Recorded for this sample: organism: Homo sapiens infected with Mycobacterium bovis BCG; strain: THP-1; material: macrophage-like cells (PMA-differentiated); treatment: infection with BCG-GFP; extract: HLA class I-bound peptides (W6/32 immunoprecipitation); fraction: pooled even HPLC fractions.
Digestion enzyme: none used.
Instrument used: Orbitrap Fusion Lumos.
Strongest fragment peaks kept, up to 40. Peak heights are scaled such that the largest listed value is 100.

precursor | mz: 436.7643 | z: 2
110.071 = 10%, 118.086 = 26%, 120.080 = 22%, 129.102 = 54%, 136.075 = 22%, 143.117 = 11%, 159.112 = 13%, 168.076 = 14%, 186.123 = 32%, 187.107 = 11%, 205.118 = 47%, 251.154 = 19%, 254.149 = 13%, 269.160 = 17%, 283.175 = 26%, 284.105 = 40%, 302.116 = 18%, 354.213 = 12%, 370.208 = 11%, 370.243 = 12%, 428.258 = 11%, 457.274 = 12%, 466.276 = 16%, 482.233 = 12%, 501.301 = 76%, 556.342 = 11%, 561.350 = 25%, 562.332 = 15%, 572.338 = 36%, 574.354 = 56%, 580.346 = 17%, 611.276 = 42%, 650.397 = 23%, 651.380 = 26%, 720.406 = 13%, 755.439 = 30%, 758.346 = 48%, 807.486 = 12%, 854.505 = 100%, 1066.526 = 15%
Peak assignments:
574.354,y6
205.118,y2
755.439,b8
651.380,b7-NH3
118.086,y1
650.397,b7-H2O
580.346,b6-NH3
466.276,b5-H2O
168.076,b2-H2O
370.243,int. GKLA
187.107,y2-H2O
428.258,precursor-NH3++
556.342,y6-H2O
Possible peptides: {"QGIGKLASV": "high"}
Theoretical neutral mass: 871.5127 Da
Precursor mass error: +1.5 ppm
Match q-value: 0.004
Source protein: Large ribosomal subunit protein P2 (RPLP2, P05387)
Protein positions: 57-65
Measured neutral mass: 871.514 Da
Stretches of unproven order: Q1-I3, G4-A7